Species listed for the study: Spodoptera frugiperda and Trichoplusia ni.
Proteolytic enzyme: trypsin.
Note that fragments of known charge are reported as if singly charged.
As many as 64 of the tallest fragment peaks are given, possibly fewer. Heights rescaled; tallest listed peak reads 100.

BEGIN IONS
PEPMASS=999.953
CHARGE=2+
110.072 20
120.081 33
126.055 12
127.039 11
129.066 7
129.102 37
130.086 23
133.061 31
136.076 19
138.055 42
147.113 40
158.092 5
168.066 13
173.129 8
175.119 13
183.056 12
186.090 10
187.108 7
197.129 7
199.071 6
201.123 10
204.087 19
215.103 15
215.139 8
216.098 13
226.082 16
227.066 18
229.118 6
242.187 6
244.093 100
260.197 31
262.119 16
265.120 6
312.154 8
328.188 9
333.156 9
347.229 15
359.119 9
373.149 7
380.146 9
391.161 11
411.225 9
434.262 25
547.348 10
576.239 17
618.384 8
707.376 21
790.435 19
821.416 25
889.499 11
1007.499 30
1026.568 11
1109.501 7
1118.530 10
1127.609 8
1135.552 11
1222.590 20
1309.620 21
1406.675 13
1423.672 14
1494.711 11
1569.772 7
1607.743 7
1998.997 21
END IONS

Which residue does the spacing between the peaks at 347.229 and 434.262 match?
Measured gap 87.033 versus residue mass 87.032: a match to serine (S).

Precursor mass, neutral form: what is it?
It comes to 1997.891 Da, via (m/z − 1.00728) × 2.

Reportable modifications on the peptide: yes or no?
Yes, the peptide has carbamidomethylation on C12.

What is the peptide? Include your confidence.
DQFNANSSQWNC[Carbamidomethyl]LSSLK, probability 99%

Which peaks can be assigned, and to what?
y1 (147.113), y2 (260.197), y3 (347.229), y4 (434.262), y5 (547.348), y6 (707.376), y7 (821.416), y8 (1007.499), y9 (1135.552), y10 (1222.590), y11 (1309.620), y12 (1423.672), y13 (1494.711), b2 (244.093), b3 (391.161), b5 (576.239), y1-H2O (129.102), y1-NH3 (130.086), y2-H2O (242.187), y9-NH3 (1118.530), b2-H2O (226.082), b2-NH3 (227.066), b3-H2O (373.149), a2 (216.098), int LS-CO (173.129), int LS (201.123), int FN (262.119), int FNA (333.156), F immonium (120.081)

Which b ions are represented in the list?
b2, b3 and b5.

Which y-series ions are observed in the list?
y1, y2, y3, y4, y5, y6, y7, y8, y9, y10, y11, y12 and y13.

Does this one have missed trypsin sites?
None.